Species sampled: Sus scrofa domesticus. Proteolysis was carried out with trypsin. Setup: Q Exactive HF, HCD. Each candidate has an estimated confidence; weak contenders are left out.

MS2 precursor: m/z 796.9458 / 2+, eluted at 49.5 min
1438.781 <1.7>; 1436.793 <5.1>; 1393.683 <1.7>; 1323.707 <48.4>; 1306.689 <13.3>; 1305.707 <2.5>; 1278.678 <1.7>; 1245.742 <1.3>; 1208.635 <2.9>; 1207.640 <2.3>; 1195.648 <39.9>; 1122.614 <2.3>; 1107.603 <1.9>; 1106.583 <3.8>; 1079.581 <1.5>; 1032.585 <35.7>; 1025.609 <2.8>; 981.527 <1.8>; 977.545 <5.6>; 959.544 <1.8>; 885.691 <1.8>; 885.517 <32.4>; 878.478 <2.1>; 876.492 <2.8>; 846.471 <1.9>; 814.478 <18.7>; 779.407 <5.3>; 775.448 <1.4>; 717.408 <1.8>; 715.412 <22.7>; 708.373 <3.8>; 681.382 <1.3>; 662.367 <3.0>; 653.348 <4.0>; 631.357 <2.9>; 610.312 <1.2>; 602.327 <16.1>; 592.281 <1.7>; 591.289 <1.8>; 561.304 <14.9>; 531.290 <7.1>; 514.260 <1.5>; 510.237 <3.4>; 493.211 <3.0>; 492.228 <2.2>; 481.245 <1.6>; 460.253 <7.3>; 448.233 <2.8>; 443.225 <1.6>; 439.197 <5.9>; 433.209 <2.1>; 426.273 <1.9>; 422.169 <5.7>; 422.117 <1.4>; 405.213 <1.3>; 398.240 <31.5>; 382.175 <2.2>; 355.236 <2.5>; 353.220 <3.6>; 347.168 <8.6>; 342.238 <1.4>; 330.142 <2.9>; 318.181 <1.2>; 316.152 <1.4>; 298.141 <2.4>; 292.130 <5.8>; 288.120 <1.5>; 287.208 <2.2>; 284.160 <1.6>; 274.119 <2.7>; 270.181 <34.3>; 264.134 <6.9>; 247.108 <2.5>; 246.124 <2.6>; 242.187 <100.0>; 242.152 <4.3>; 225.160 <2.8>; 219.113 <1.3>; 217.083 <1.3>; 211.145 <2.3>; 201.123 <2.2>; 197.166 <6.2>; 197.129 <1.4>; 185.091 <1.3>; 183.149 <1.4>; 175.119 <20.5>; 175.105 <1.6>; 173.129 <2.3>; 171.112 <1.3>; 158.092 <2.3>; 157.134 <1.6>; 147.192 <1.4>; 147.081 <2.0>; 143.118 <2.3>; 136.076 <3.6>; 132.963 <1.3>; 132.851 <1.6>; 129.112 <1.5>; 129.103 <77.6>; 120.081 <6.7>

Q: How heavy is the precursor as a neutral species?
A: Subtract 1.00728 from the m/z and multiply the result by 2: 1591.877 Da.

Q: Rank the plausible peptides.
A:
* (cam)-VIQYFAVIAAIGDR (0.85)

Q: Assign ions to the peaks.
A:
* 120.08 = immonium F
* 129.10 = a1+
* 136.08 = immonium Y
* 143.12 = internal-AV-CO
* 158.09 = y1-NH3+
* 171.11 = internal-AV
* 175.12 = y1+
* 219.11 = internal-FA
* 242.15 = internal-IQ
* 242.19 = a2+
* 264.13 = internal-QY-CO
* 270.18 = b2+
* 292.13 = internal-QY
* 318.18 = internal-FAV
* 330.14 = y3-NH3+
* 347.17 = y3+
* 355.24 = internal-AVIA
* 382.18 = internal-YFA
* 398.24 = b3+
* 405.21 = internal-IQY
* 439.20 = internal-QYF
* 443.23 = y4-NH3+
* 460.25 = y4+
* 481.25 = internal-YFAV
* 510.24 = internal-QYFA
* 514.26 = y5-NH3+
* 531.29 = y5+
* 561.30 = b4+
* 602.33 = y6+
* 653.35 = y12-H2O++
* 708.37 = b5+
* 715.41 = y7+
* 779.41 = b6+
* 814.48 = y8+
* 878.48 = b7+
* 885.52 = y9+
* 1032.59 = y10+
* 1195.65 = y11+
* 1305.71 = y12-H2O+
* 1306.69 = y12-NH3+
* 1323.71 = y12+
* 1436.79 = y13+

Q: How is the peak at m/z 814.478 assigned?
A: At m/z 814.478 the ion is y8+, which denotes the last 8 residues (VIAAIGDR), charge 1+.

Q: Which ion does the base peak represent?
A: Peak at m/z 242.187, assigned a2+: the first 2 residues (VI), charge 1+, minus CO.

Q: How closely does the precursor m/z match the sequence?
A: Taking 796.9434 as the calculated m/z, the error equals +3.0 ppm.

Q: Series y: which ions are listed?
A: y1, y3, y4, y5, y6, y7, y8, y9, y10, y11, y12 and y13.